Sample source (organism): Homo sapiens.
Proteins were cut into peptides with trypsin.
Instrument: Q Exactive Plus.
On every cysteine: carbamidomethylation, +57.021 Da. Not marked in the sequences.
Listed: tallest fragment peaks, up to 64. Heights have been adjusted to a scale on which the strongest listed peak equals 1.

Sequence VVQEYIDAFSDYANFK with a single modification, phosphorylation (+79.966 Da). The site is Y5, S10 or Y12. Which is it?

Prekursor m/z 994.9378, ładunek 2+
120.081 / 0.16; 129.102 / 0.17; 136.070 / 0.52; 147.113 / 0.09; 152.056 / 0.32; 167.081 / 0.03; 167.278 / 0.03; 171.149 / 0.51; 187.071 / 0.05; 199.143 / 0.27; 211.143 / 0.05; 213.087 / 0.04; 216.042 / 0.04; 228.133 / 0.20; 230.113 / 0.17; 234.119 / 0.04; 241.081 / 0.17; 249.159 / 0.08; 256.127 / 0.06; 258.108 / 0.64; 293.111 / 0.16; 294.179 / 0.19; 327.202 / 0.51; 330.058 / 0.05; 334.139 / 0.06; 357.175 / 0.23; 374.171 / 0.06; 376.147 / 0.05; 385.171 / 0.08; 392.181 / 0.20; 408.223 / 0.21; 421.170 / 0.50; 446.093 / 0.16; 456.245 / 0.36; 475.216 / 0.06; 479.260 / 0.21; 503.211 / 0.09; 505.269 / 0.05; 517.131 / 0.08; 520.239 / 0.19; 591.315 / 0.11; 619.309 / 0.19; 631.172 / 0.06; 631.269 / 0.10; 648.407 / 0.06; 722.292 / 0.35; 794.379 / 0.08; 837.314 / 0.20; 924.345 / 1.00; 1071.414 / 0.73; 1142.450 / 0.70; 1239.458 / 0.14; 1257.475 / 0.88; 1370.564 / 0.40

The modification is located at Y12, i.e. VVQEYIDAFSDY(ph)ANFK. The assignment to Y12 agrees with y5 at 722.292 and y6 at 837.314, while the assignment to S10 does not. With the modification on Y12 there is a fit to y7 at 924.345, y8 at 1071.414 and y10 at 1257.475; with it on Y5 there is not.

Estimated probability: 0.99
Ions assigned: imm(F) = 120.08; y1-H2O = 129.10; y1 = 147.11; a2 = 171.15; int(DA) = 187.07; b2 = 199.14; imm(Y(ph)) = 216.04; int(VQ) = 228.13; int(QE-CO) = 230.11; int(QE) = 258.11; int(EY) = 293.11; y2 = 294.18; b3 = 327.20; int(DAF) = 334.14; int(VQE) = 357.18; int(YID) = 392.18; y3 = 408.22; int(QEY) = 421.17; int(SDY(ph)) = 446.09; b4 = 456.25; y4 = 479.26; int(SDY(ph)A) = 517.13; int(VQEY) = 520.24; a5 = 591.32; b5 = 619.31; y5 = 722.29; y6 = 837.31; y7 = 924.35; y8 = 1071.41; y9 = 1142.45; y10-H2O = 1239.46; y10 = 1257.48; y11 = 1370.56